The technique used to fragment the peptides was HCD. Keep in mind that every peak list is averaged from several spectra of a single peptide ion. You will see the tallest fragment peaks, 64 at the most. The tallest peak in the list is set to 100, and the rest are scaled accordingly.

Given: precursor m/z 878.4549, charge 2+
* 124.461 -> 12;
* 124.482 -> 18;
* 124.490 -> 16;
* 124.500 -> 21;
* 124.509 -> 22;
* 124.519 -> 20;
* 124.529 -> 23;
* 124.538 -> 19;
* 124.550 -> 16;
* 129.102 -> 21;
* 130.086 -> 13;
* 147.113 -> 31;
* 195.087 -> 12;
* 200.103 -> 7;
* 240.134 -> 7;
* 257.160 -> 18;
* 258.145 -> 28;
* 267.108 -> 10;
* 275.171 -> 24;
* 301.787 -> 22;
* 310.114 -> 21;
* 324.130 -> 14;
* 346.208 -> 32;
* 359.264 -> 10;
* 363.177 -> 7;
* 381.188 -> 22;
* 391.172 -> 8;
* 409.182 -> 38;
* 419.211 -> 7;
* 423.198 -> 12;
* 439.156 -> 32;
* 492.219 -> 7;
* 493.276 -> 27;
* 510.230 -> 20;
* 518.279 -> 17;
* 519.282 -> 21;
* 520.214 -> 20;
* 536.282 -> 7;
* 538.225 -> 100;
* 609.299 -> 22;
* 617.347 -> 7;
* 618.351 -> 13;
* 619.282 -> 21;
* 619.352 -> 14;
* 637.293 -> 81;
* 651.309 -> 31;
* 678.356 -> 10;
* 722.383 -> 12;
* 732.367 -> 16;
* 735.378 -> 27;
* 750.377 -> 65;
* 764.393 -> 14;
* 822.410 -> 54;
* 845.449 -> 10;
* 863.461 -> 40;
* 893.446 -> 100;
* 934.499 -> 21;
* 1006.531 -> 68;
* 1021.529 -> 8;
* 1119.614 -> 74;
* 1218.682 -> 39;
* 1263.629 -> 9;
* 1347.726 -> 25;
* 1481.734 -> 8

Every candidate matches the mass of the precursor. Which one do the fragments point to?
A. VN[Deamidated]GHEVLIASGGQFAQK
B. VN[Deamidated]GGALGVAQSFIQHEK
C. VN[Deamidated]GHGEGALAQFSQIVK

Option A. For the b and y ions, the match counts are 21 for A, 1 for B and 4 for C.

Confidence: 99%
Fragment matches: y1-H2O = 129.10; y1-NH3 = 130.09; y1 = 147.11; internal-GH = 195.09; internal-AQ = 200.10; y2-H2O = 257.16; y2-NH3 = 258.15; internal-HE = 267.11; y2 = 275.17; internal-N[Deamidated]GH = 310.11; internal-GHE = 324.13; y3 = 346.21; a4 = 381.19; b4-H2O = 391.17; b4 = 409.18; internal-GHEV = 423.20; internal-N[Deamidated]GHE = 439.16; y4 = 493.28; a5 = 510.23; b5-H2O = 520.21; b5 = 538.23; a6 = 609.30; b6-H2O = 619.28; b6 = 637.29; y6 = 678.36; a7 = 722.38; b7-H2O = 732.37; y7 = 735.38; b7 = 750.38; y8 = 822.41; b8-H2O = 845.45; b8 = 863.46; y9 = 893.45; b9 = 934.50; y10 = 1006.53; b10 = 1021.53; y11 = 1119.61; y12 = 1218.68; b13 = 1263.63; y13 = 1347.73; b15 = 1481.73